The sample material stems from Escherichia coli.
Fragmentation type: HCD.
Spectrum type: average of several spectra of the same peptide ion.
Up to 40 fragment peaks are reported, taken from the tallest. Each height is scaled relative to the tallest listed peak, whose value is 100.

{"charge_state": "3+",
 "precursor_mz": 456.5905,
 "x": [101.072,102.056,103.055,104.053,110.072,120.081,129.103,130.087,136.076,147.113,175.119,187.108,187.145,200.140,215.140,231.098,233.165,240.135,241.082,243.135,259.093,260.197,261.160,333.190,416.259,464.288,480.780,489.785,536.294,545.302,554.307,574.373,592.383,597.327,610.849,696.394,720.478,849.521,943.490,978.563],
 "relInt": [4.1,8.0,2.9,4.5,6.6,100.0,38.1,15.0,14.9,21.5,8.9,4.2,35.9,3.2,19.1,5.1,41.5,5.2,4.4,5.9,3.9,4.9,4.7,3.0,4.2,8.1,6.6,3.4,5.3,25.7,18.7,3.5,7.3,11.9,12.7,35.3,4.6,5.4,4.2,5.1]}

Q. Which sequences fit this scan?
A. FIEEEKKGFLK
Confidence: 99%

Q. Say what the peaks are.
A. imm(E) = 102.056, imm(F) = 120.081, y1-H2O+ = 129.103, y1-NH3+ = 130.087, y1+ = 147.113, int IE-CO = 215.140, int EE-CO = 231.098, a2+ = 233.165, int EE-H2O = 241.082, int IE = 243.135, int EE = 259.093, y2+ = 260.197, b2+ = 261.160, int KGF = 333.190, y7-H2O++ = 416.259, y4+ = 464.288, y8-H2O++ = 480.780, y8++ = 489.785, y9-H2O++ = 545.302, y9++ = 554.307, y5+ = 592.383, y10++ = 610.849, y6+ = 720.478, y7+ = 849.521, b8-H2O+ = 943.490, y8+ = 978.563